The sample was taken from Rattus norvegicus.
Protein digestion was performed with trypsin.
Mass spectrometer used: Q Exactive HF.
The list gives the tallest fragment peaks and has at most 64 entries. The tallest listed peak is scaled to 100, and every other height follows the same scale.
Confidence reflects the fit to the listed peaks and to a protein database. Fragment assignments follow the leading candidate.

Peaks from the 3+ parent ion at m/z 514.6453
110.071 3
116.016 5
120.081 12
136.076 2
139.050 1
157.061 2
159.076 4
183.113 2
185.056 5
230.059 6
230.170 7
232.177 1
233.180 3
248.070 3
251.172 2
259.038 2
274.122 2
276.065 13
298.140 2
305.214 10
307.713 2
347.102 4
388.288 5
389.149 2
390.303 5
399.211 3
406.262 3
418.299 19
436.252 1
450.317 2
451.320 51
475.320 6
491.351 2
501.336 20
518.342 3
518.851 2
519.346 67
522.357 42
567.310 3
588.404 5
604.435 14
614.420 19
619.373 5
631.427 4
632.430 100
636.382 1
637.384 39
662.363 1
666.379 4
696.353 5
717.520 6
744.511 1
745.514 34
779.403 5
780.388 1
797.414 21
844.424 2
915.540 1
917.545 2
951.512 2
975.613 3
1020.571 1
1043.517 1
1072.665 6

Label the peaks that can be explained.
[(451.320, "y1"), (522.357, "y2"), (637.384, "y3"), (797.414, "y4"), (399.211, "y4^2+"), (418.299, "b1"), (519.346, "b2"), (632.430, "b3"), (745.514, "b4"), (1020.571, "b6"), (619.373, "y3-H2O"), (779.403, "y4-H2O"), (780.388, "y4-NH3"), (501.336, "b2-H2O"), (614.420, "b3-H2O"), (390.303, "a1"), (491.351, "a2"), (604.435, "a3"), (717.520, "a4"), (248.070, "int(C(cam)D-CO)"), (274.122, "int(LC(cam))"), (276.065, "int(C(cam)D)"), (347.102, "int(C(cam)DA)"), (389.149, "int(LC(cam)D)"), (305.214, "tag ion")]

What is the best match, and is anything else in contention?
* (tmtpro)-LTLLC(cam)DAK(tmtpro), 99%

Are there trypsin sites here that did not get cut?
There are none.

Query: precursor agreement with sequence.
Compared with the calculated m/z (514.6454), the error amounts to -0.2 ppm.

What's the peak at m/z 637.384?
At m/z 637.384: y3, corresponding to the last 3 residues (DAK), charge 1+.

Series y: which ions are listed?
y1, y2, y3 and y4.